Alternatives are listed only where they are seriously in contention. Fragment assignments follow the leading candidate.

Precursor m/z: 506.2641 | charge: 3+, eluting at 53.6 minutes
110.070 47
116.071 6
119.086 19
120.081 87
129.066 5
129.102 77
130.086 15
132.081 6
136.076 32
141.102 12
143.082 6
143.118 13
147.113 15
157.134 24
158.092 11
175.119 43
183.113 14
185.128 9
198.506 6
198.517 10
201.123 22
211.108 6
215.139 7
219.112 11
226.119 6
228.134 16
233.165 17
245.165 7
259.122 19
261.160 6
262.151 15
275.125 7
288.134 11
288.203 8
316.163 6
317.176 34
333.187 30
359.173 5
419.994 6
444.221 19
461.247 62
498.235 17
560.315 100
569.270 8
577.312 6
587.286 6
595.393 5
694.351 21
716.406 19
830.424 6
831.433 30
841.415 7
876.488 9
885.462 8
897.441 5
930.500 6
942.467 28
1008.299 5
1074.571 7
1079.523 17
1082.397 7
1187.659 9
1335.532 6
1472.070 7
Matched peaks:
m/z 158.092: y1-NH3
m/z 175.119: y1
m/z 201.123: a2
m/z 211.108: b2-H2O
m/z 262.151: y2
m/z 316.163: y3-NH3
m/z 333.187: y3
m/z 359.173: int TWA
m/z 444.221: y4-NH3
m/z 461.247: y4
m/z 498.235: b4-H2O
m/z 560.315: y5
m/z 569.270: b5-H2O
m/z 587.286: b5
m/z 716.406: y7
m/z 831.433: y8
m/z 930.500: y9
Top hit: EVTWAVDGVVQASR
Match confidence: 0.99
Next best: -
Elemental formula: C66H105N19O22; Calculated mass: 1515.7682 Da; Bonds covered: 8 of 13; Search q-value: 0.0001; Neutral mass: 1515.770 Da; Residues whose order the peaks leave open: E1-A5, G8-V9

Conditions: The sample under study is from Schistosoma mansoni. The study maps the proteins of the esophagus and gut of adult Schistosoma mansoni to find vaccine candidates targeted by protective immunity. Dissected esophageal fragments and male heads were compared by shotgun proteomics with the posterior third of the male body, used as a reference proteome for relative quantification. The sample was digested using trypsin.